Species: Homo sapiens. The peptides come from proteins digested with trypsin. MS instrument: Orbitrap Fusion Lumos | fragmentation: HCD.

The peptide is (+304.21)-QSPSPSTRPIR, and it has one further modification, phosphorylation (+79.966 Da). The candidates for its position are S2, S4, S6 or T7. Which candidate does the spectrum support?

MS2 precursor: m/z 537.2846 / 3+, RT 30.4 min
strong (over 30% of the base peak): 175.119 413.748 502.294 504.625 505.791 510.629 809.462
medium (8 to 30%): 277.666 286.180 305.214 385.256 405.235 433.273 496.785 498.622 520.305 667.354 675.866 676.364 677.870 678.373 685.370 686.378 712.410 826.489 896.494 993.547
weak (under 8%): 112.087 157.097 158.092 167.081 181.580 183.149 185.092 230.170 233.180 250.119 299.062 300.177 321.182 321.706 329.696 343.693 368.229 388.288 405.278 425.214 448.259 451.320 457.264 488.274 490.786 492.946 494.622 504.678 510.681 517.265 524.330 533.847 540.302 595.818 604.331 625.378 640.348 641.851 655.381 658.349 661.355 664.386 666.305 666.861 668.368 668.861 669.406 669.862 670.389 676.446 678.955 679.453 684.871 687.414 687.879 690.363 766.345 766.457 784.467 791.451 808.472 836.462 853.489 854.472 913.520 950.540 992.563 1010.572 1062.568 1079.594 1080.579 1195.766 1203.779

The site that agrees with y8^2 at 457.264, y9^2 at 505.791 and y9 at 1010.572 is S2 and not S4. S2 fits y7^2 at 413.748, y9^2 at 505.791 and y7 at 826.489; the alternative, S6, fails to. A fit to y7^2 at 413.748, y9^2 at 505.791 and y7 at 826.489 is obtained with S2 and not with T7. Modified at S2: (+304.21)-QS(+79.97)PSPSTRPIR.

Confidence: 99%
Fragment annotation: {"y1": 175.12, "y3": 385.26, "y5^2": 321.71, "y7": 826.49, "y7^2": 413.75, "y8": 913.52, "y8^2": 457.26, "y9": 1010.57, "y9^2": 505.79, "b1": 433.27, "y1-17": 158.09, "y3-17": 368.23, "y4-17": 524.33, "y5-17": 625.38, "y6-17": 712.41, "y7-18": 808.47, "y7-17": 809.46, "y7-17^2": 405.24, "y8-17": 896.49, "y8-18^2": 448.26, "y9-18": 992.56, "y9-17": 993.55, "y9-18^2": 496.79, "y10-98": 1079.59, "y10-98^2": 540.30, "b2-98": 502.29, "b4-98": 686.38, "b4-18": 766.35, "a1": 405.28, "parent-98^3": 504.63, "int PS-28": 157.10, "int PS-18": 167.08, "int PS": 185.09, "imm(R-17)": 112.09, "whole tag": 305.21}